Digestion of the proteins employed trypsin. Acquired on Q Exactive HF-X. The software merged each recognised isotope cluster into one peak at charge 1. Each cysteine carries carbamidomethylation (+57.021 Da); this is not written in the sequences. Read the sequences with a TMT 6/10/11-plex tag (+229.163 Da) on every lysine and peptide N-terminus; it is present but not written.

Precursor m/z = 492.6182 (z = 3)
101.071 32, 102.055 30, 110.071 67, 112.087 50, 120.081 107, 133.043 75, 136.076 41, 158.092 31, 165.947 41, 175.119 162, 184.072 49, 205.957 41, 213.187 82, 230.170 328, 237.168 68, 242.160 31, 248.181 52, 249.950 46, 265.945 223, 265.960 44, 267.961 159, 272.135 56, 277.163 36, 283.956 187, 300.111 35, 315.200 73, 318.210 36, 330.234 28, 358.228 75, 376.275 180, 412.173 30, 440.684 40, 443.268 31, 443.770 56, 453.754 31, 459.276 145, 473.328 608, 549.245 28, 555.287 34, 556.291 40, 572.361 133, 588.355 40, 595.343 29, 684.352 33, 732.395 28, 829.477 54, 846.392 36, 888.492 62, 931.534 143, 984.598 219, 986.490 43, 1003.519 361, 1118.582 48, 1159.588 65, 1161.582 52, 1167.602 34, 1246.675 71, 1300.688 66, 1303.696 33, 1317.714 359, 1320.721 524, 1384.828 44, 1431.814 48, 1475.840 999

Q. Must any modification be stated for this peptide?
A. The answer is no.

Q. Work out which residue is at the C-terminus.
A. Lysine, written K.

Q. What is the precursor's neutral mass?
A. 1474.833 Da, where the mass equals 3 times (m/z − 1.00728).

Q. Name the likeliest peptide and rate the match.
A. QTLCRDPK - near certain, 99%

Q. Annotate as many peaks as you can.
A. 1475.840 -> prec, 473.328 -> y2, 1003.519 -> b6, 230.170 -> cleaved tag, 376.275 -> y1, 459.276 -> b2, 572.361 -> b3, 133.043 -> imm. C(cam), 358.228 -> b1, 237.168 -> y2++, 888.492 -> b5, 112.087 -> imm. R-NH3, 986.490 -> b6-NH3, 588.355 -> y3, 101.071 -> imm. Q, 330.234 -> a1, 732.395 -> b4

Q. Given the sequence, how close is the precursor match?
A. Theory gives m/z 492.6183; the error is then -0.3 ppm.